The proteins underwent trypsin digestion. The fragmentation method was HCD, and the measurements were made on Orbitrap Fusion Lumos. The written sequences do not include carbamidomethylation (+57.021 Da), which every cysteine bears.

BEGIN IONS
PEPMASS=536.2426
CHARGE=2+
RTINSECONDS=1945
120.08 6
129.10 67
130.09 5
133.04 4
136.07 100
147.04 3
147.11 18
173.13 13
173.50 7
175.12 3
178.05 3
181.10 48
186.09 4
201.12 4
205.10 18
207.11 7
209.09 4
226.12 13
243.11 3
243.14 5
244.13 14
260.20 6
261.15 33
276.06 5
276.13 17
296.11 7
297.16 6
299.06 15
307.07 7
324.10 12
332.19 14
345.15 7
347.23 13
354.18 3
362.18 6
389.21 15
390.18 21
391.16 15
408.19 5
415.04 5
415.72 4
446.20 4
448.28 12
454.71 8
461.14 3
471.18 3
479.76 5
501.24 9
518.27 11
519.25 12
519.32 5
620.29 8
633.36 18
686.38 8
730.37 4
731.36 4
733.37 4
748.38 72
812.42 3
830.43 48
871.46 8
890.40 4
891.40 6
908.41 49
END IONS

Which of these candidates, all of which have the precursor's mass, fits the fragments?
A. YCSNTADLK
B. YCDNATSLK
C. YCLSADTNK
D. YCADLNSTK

Answer: B
Matched fragment ions of the b and y series: 6 for A, 10 for B, 6 for C and 5 for D.

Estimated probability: 99%
Annotated peaks: {"y(1)-H2O": 129.10, "y(1)-NH3": 130.09, "immonium C(cam)": 133.04, "immonium Y": 136.07, "y(1)": 147.11, "y(2)": 260.20, "a(2)": 296.11, "b(2)": 324.10, "y(3)": 347.23, "y(8)-NH3 2+": 446.20, "y(4)": 448.28, "y(8) 2+": 454.71, "int. CDNA": 461.14, "y(5)": 519.32, "y(6)": 633.36, "y(7)-H2O": 730.37, "y(7)-NH3": 731.36, "y(7)": 748.38, "y(8)-H2O": 890.40, "y(8)": 908.41}